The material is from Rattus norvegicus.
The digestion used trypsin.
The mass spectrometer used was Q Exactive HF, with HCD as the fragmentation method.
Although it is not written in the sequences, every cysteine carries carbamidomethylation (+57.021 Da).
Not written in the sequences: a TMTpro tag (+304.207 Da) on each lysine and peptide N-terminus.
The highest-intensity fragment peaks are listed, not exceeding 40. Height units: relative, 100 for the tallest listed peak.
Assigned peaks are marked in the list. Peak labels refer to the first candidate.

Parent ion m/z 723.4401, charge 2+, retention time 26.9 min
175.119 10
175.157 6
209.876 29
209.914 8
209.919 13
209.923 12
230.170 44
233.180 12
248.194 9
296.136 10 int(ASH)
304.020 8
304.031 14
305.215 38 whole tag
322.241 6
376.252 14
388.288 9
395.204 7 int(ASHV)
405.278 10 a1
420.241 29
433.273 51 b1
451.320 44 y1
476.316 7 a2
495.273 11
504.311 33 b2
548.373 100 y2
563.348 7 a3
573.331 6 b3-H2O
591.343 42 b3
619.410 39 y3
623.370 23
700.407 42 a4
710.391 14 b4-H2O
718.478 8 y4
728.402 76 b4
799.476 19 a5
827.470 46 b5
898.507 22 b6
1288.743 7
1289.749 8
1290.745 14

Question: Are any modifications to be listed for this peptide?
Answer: No, none.

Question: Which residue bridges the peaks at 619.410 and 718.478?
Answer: gap=99.068; residue=valine (V); residue mass=99.068

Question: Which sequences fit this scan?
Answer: QASHVAPK - almost certain

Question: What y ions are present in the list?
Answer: y1, y2, y3 and y4.

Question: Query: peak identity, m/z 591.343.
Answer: The peak at m/z 591.343 belongs to b3, i.e. the first 3 residues (QAS), charge 1+.

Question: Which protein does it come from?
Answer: Ceruloplasmin (Cp, P13635), residues 499 to 506.